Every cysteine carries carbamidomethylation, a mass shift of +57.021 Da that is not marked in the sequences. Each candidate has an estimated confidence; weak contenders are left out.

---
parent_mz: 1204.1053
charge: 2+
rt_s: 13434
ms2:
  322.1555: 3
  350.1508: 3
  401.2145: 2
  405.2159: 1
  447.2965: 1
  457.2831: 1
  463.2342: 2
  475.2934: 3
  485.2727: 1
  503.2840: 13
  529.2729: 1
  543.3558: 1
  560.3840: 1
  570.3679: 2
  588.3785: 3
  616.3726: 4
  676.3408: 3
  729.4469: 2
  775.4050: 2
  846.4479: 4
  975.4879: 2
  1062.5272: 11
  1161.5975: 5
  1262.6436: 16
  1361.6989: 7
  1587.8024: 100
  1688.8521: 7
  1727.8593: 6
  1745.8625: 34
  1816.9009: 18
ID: WYLQAGTPEVTVSEAVFQPER
Assignment confidence: 99%
PTMs: none; Calculated monoisotopic mass: 2406.1856 Da; Bond coverage: 16 of 20; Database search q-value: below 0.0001; Observed mass: 2406.196 Da; Order not shown by the fragments: W1-Y2, P8-E9, P19-R21
Assignments:
* 401.2145 = y3 +PER
* 529.2729 = y4 +Q
* 676.3408 = y5 +F
* 775.4050 = y6 +V
* 846.4479 = y7 +A
* 975.4879 = y8 +E
* 1062.5272 = y9 +S
* 1161.5975 = y10 +V
* 1262.6436 = y11 +T
* 1361.6989 = y12 +V
* 1587.8024 = y14 +PE
* 1688.8521 = y15 +T
* 1745.8625 = y16 +G
* 1816.9009 = y17 +A
* 350.1508 = b2 +WY
* 463.2342 = b3 +L
* 1727.8593 = y16-H2O
* 322.1555 = a2
* 405.2159 = int. YLQ

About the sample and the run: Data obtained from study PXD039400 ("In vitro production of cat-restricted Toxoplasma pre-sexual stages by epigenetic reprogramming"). The study covers Homo sapiens and Toxoplasma gondii RH. Experimental condition: strain: RH AP2XII-1 mAID / AP2XI-2 mAID; material: infected human foreskin fibroblast cells; genotype: AP2XII-1 and AP2XI-2 conditional double knockdown (auxin-inducible degron); treatment: indole-3-acetic acid (AP2 depletion); time: 48 h; medium: DMEM with 10% fetal bovine serum. Proteolysis was carried out with trypsin. The instrument was Q Exactive HF.